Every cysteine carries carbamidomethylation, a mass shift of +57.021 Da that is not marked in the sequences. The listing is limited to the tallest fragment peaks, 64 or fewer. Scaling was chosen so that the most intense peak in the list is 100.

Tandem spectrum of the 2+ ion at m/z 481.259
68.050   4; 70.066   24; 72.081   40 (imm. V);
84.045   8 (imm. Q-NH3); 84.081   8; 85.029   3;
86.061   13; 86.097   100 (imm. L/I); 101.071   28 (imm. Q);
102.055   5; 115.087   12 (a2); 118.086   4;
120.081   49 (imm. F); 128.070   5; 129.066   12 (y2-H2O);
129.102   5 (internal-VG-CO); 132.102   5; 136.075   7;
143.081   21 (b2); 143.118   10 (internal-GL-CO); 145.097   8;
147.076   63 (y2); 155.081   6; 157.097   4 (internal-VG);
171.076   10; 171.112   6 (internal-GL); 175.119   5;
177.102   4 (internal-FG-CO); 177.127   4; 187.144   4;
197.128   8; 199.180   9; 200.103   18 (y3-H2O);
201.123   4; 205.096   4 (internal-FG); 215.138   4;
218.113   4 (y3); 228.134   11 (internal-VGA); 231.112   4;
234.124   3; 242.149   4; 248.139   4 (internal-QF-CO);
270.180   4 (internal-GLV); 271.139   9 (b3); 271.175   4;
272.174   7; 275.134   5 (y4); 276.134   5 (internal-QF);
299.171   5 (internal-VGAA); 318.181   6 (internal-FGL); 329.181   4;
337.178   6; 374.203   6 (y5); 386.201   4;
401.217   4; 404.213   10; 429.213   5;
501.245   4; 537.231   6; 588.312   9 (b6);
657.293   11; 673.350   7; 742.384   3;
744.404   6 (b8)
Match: AAQFGLVGAAG - confident, 99%
Cleavages seen: 6 of 10 | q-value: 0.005 | From protein: Elastin (ELN, P15502) | Protein positions: 698-708 | Organism: Homo sapiens | Precursor neutral mass: 960.503 Da | Stretches of unproven order: F4-L6, A10-G11

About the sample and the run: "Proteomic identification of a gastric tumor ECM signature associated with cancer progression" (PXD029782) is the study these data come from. The sample derives from Homo sapiens. Sample details: material: normal distant gastric mucosa ECM (decellularized); clinical group: gastric adenocarcinoma patient. Cleavage enzyme: trypsin. These are HCD spectra acquired on Q Exactive.